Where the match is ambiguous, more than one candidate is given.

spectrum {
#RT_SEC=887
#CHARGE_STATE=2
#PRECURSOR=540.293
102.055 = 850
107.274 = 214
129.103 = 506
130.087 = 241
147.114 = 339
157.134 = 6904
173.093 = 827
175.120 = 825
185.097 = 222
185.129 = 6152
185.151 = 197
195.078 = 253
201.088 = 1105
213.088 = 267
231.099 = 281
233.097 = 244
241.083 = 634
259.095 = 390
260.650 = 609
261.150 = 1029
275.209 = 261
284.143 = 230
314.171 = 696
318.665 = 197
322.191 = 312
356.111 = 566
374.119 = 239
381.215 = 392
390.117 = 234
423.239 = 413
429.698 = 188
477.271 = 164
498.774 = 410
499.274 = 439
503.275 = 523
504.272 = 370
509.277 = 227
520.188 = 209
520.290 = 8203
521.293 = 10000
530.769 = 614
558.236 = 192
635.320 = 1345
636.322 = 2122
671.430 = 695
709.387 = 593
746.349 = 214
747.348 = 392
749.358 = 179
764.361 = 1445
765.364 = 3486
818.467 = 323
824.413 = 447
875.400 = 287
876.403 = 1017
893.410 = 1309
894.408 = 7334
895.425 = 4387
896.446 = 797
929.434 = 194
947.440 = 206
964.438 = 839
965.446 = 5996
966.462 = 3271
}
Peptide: IAADSLQYAK 0.99
Formula: C48H78N12O16; Calculated mass: 1078.5659 Da; Intensity explained: 19%; Cleavages seen: 6 of 9; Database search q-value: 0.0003; Protein: Bacterial extracellular solute-binding protein (DEACI_4041, A0A8S0W5J7); Position in protein: 381-390; Species: Acididesulfobacillus acetoxydans; Residues whose order the peaks leave open: I1-A2, S5-L6, Y8-A9
Assigned peaks: 129.10 [y1-H2O], 130.09 [y1-NH3], 147.11 [y1], 157.13 [a2], 185.13 [b2], 381.22 [y3], 509.28 [y4], 709.39 [y6], 824.41 [y7]
Probably co-isolated: LAEEDPTFR (2+), giving 175.12 [y1], 314.17 [b3], 322.19 [y2], 423.24 [y3], 520.29 [y4], 635.32 [y5], 764.36 [y6], 893.41 [y7], 964.44 [y8]

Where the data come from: The biological material was derived from Acididesulfobacillus acetoxydans. Experimental condition: strain: DSM 29876; material: cells; medium: anoxic basal medium with glycerol and yeast extract; time: mid-exponential phase; treatment: sulfate as electron acceptor (20 mM sulfate). The digest was prepared with trypsin. Mass spectrometer: Orbitrap Exploris 480. Fragmentation method: HCD.